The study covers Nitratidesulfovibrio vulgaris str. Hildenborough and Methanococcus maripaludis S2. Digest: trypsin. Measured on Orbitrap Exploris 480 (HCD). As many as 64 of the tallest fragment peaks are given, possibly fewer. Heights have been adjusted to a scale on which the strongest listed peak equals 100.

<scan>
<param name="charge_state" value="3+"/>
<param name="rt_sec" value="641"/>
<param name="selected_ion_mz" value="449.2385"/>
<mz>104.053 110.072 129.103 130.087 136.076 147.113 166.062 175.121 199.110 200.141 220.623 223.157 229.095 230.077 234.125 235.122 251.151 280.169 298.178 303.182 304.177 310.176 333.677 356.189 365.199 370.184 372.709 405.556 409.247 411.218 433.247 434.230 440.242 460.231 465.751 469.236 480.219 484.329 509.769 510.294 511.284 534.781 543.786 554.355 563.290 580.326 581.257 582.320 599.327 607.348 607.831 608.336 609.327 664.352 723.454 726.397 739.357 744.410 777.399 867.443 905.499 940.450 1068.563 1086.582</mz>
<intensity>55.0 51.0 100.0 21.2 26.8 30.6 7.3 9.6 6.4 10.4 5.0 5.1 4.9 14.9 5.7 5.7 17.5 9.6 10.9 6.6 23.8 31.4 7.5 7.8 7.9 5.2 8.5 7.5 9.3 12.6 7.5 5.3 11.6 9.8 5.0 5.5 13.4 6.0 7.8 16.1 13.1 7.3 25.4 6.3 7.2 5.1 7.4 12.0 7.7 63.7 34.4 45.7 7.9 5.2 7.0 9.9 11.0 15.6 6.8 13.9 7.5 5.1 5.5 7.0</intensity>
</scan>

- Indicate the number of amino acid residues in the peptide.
  A total of 11 residues.

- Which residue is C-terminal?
  Lysine [K].

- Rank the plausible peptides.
  MKDNIHPTVYK
Conf.: secure

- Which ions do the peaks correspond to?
  147.113 -> y1 +K; 310.176 -> y2 +Y; 409.247 -> y3 +V; 510.294 -> y4 +T; 607.348 -> y5 +P; 304.177 -> y5 2+; 744.410 -> y6 +H; 372.709 -> y6 2+; 543.786 -> y9 2+ +DNI; 607.831 -> y10 2+ +K; 405.556 -> y10 3+; 739.357 -> b6; 370.184 -> b6 2+; 469.236 -> b8 2+ +PT; 129.103 -> y1-H2O; 130.087 -> y1-NH3; 726.397 -> y6-H2O; 1068.563 -> y9-H2O; 534.781 -> y9-H2O 2+; 599.327 -> y10-NH3 2+; 460.231 -> b8-H2O 2+; 509.769 -> b9-H2O 2+; 199.110 -> internal PT; 223.157 -> internal IH-CO; 230.077 -> internal DN; 235.122 -> internal HP; 251.151 -> internal IH; 280.169 -> internal PTV-H2O; 298.178 -> internal PTV; 480.219 -> internal DNIH; 104.053 -> immonium M; 110.072 -> immonium H; 136.076 -> immonium Y; 608.336 -> y10 2+ isotope